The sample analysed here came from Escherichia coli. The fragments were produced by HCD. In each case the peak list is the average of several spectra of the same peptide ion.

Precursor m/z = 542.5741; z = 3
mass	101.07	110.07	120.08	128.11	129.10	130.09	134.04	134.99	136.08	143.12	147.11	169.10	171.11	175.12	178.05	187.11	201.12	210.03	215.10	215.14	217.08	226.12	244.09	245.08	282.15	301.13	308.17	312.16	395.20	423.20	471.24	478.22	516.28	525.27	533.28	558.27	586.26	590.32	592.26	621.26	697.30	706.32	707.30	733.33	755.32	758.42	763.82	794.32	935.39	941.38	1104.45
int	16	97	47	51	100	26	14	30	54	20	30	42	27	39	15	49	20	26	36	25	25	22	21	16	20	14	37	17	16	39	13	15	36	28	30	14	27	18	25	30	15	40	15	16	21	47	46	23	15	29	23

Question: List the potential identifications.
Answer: VDGLHYFSDNKSED
Confidence in the match: very strong

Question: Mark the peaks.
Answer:
110.07  imm. H
120.08  imm. F
134.04  y(1)
136.08  imm. Y
187.11  a(2)
215.10  b(2)
245.08  y(2)-H2O
308.17  int(GLH)
423.20  int(DGLH)
471.24  int(GLHY)
478.22  y(4)
592.26  y(5)
621.26  y(10)(2+)
697.30  y(12)-H2O(2+)
763.82  y(13)(2+)
794.32  y(7)
941.38  y(8)
1104.45  y(9)

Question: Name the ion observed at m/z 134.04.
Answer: m/z 134.04 corresponds to y(1), i.e. the last residue (D), charge 1+.